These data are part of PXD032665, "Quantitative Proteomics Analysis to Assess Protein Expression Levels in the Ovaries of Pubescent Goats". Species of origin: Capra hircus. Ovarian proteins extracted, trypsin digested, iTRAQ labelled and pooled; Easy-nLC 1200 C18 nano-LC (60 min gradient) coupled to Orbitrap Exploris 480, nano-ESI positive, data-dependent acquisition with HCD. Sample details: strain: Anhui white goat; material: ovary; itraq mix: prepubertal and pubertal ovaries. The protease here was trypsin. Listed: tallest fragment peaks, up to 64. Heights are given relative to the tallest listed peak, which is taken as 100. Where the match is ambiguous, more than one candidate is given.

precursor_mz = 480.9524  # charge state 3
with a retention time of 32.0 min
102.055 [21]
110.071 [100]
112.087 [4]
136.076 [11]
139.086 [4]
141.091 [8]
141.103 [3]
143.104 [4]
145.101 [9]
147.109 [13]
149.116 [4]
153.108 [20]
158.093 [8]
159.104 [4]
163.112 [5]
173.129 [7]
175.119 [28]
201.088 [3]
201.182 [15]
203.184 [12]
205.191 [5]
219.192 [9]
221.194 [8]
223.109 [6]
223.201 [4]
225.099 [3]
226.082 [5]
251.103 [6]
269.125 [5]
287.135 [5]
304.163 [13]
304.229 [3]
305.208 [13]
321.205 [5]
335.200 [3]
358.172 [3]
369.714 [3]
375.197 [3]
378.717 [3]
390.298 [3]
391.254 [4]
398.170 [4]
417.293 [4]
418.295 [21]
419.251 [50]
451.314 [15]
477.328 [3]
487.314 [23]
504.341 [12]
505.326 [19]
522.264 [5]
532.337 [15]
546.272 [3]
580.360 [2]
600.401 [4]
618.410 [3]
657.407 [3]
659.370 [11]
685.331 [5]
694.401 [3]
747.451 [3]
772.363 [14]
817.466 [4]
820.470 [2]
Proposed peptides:
* [iTRAQ8plex]-ISIENEK[iTRAQ8plex], possible
* [iTRAQ8plex]-LSLENEK[iTRAQ8plex], possible
Precursor neutral mass: 1439.835 Da
Interpreted peaks (best match): imm. E 102.055, intact tag 305.208, a1+ 390.298, b1+ 418.295, y1+ 451.314, a2+ 477.328, b2-H2O+ 487.314, b2+ 505.326, y2+ 580.360, b3-H2O+ 600.401, b3+ 618.410, y3+ 694.401, b4+ 747.451